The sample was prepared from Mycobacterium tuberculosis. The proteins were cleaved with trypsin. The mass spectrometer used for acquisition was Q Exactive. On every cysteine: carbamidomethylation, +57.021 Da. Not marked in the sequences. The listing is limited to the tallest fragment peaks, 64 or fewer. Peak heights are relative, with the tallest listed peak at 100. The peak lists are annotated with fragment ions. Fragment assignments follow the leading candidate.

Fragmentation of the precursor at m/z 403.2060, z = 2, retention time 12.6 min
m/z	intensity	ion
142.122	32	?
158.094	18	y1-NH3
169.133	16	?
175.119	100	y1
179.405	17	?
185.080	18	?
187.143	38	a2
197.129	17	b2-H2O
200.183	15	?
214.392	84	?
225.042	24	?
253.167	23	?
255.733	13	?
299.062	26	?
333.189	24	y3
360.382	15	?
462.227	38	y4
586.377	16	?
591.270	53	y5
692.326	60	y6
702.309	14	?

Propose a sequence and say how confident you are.
LTEESAR - confident

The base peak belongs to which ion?
m/z 175.119 is labelled y1, which refers to the last residue (R), charge 1+.

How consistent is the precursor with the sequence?
With a calculated m/z of 403.2061, the error comes to -0.4 ppm.

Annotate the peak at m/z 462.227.
Assignment for m/z 462.227: y4, i.e. the last 4 residues (ESAR), charge 1+.